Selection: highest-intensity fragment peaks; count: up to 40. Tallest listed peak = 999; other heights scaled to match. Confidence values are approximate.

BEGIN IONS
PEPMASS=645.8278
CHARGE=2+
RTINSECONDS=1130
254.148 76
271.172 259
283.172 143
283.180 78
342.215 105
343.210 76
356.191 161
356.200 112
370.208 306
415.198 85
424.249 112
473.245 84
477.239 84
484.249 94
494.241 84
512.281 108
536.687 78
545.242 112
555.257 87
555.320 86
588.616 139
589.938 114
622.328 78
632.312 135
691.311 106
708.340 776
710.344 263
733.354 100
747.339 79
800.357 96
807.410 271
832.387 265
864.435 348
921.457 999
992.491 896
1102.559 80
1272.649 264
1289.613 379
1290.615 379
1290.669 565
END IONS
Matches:
1. GAAVAGGVGGANYAR, strong
Modifications: none | Monoisotopic mass: 1289.6476 Da | Mass error: -5.1 ppm | Matched intensity: 46% | Bond coverage: 5 of 14 | Protein's organism: Caulobacter vibrioides
Annotated peaks:
| m/z | ion |
|---|---|
| 708.34 | y7 |
| 807.41 | y8 |
| 864.44 | y9 |
| 921.46 | y10 |
| 992.49 | y11 |
| 370.21 | b5 |
| 484.25 | b7 |
| 691.31 | y7-NH3 |
| 622.33 | b9-H2O |
| 342.22 | a5 |

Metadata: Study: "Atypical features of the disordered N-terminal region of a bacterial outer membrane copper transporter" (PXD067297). The sample is from Caulobacter vibrioides NA1000. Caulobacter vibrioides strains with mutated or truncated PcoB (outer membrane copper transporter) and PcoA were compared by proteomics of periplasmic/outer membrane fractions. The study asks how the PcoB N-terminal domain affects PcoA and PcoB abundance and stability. Sample details: strain: NA1000; medium: PYE. Protease for the digest: trypsin. Measured on timsTOF Pro.